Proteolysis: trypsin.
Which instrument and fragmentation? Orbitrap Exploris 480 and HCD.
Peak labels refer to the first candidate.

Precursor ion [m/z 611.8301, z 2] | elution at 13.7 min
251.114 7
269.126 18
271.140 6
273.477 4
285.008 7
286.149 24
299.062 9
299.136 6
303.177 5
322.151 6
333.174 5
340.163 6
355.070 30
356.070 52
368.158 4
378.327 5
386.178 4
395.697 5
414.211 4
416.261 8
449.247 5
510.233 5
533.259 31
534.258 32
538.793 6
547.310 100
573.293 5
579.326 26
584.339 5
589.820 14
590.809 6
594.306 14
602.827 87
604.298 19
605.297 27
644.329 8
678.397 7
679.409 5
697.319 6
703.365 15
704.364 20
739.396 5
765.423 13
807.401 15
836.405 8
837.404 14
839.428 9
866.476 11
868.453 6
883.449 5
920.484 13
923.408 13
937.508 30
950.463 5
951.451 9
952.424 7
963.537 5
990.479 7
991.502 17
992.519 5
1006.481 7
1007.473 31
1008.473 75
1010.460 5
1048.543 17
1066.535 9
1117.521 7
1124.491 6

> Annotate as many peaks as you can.
303.177 is y3, 416.261 is y4, 579.326 is y5, 678.397 is y6, 765.423 is y7, 866.476 is y8, 937.508 is y9, 547.310 is y10++, 286.149 is b2, 644.329 is b6, 807.401 is b7, 920.484 is b8, 991.502 is b9, 1048.543 is b10, 538.793 is y10-NH3++, 269.126 is b2-NH3, 340.163 is b3-NH3, 395.697 is b7-NH3++, 602.827 is parent-H2O++

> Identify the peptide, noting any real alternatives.
ERATSVYLAGR (secure)

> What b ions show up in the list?
b2, b6, b7, b8, b9 and b10.

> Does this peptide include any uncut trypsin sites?
The count is 1, after R2.

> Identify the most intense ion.
The signal at m/z 547.310 is annotated y10++: the last 10 residues (RATSVYLAGR), charge 2+.

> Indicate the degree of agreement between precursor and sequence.
The calculated m/z equals 611.8306; accordingly, the error equals -0.8 ppm.